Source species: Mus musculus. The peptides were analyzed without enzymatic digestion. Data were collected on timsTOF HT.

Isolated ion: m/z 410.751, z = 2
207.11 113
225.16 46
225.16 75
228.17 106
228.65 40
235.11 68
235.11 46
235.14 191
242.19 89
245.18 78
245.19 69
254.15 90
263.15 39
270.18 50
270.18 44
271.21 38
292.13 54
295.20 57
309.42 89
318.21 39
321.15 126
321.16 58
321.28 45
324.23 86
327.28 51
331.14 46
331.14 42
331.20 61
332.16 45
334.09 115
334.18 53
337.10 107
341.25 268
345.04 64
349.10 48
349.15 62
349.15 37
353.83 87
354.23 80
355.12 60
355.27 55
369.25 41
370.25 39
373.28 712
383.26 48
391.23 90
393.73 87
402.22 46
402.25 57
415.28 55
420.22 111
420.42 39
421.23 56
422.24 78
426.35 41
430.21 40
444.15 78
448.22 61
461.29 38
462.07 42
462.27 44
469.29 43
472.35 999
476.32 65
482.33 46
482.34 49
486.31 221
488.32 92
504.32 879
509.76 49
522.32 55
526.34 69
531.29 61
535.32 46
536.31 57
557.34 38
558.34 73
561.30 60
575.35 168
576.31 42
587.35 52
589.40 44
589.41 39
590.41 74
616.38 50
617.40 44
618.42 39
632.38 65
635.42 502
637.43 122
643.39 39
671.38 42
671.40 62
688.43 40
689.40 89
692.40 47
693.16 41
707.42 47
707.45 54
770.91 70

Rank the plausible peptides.
GGAYVKLL, 0.98

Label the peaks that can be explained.
228.17: y4-NH3^2+, 245.18: y2, 318.21: y5^2+, 321.15: a4, 331.14: b4-H2O, 334.18: internal-AYV, 341.25: internal-VKL, 349.15: b4, 355.27: y3-H2O, 373.28: y3, 430.21: b5-H2O, 448.22: b5, 462.27: internal-AYVK, 472.35: y4, 504.32: internal-YVKL, 576.31: b6, 635.42: y5, 671.38: b7-H2O, 689.40: b7

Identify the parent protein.
Calnexin (Canx, P35564), residues 162 to 169.

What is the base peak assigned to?
m/z 472.35 is identified as y4, representing the last 4 residues (VKLL), charge 1+.